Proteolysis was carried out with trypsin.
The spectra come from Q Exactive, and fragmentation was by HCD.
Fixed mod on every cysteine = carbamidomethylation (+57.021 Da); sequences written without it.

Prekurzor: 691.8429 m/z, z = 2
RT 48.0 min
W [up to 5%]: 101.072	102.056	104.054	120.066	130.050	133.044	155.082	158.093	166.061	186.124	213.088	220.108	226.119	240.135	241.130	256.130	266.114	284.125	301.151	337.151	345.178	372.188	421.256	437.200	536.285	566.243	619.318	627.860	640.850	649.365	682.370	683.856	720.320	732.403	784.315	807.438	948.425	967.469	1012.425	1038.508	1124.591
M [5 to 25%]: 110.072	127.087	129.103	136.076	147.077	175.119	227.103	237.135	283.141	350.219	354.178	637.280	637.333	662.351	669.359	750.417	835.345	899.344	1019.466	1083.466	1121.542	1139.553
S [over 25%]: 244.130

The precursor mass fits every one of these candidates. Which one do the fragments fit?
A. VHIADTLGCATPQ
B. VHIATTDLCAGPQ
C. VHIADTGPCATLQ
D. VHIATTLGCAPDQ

VHIADTLGCATPQ, listed as A.

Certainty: 0.99
Marked peaks: 147.08 -> y1, 244.13 -> y2, 345.18 -> y3, 237.14 -> b2, 350.22 -> b3, 421.26 -> b4, 536.29 -> b5, 637.33 -> b6, 750.42 -> b7, 807.44 -> b8, 967.47 -> b9, 1038.51 -> b10, 1139.55 -> b11, 130.05 -> y1-NH3, 226.12 -> y2-H2O, 227.10 -> y2-NH3, 619.32 -> b6-H2O, 732.40 -> b7-H2O, 1121.54 -> b11-H2O, 101.07 -> Imm-Q, 110.07 -> Imm-H, 133.04 -> Imm-C(cam)